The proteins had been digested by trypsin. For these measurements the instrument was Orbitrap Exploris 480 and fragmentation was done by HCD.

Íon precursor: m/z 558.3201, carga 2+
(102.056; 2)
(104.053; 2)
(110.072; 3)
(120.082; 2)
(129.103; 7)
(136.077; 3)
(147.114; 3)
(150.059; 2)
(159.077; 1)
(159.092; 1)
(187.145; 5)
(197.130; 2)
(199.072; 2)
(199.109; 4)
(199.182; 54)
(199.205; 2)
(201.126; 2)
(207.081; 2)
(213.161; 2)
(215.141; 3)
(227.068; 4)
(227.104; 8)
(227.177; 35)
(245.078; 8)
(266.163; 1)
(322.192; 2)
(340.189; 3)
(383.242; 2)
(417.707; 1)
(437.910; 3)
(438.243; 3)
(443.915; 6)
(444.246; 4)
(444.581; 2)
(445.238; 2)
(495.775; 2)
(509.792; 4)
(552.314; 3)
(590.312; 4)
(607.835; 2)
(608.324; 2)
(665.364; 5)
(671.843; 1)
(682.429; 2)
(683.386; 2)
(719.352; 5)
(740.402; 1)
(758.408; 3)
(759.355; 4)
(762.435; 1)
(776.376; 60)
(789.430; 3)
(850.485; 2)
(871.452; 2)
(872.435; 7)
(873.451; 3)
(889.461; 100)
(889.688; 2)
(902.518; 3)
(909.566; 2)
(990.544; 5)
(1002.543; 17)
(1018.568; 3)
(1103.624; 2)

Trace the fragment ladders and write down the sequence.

Precursor record: m/z 558.3201 | charge 2+ | neutral mass 1114.626 Da.

We read the y series from the C-terminus, starting from water plus a proton (19.018):
y1 150.059: +131.041 = M
y2 207.081: +57.022 = G
y? 590.312: +383.231 = an unread stretch
y? 719.352: +129.040 = E
y? 776.376: +57.024 = G
y? 889.461: +113.085 = L/I
y? 1002.543: +113.082 = L/I
What remains between the final y ion and the whole peptide (MH+)? 113.09 = L/I

From the N-terminus, the b series, with one proton (1.007) as its origin:
b2 227.177: +226.170 = a mass that would fit L/I + L/I
b? 682.429: +455.252 = an unread stretch
b? 909.566: +227.137 = a gap consistent with A + R, or L/I + N, or Q + V
Final b -> MH+ less water: 188.06 = a gap consistent with G + M

Across the two ladders, b 682.429 to the complement of y 590.312: 156.10 = R

That gives LLLGER[gap 227.137]GM; these steps do not settle the rest. Read L as L or I.

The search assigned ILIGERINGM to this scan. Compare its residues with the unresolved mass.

227.137 Da is IN, whose residues add up to 227.127.
Total: 1114.617 Da calculated, 1114.626 Da from the precursor.

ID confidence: high, 99%
Ions assigned: 889.461 y8 | 776.376 y7 | 199.182 a2 | 227.177 b2 | 1002.543 y9 | 872.435 y8-NH3 | 719.352 y6 | 590.312 y5 | 759.355 y7-NH3 | 445.238 y8 2+ | 104.053 M immonium | 682.429 b6 | 102.056 E immonium | 871.452 y8-H2O | 207.081 y2 | 150.059 y1 | 909.566 b8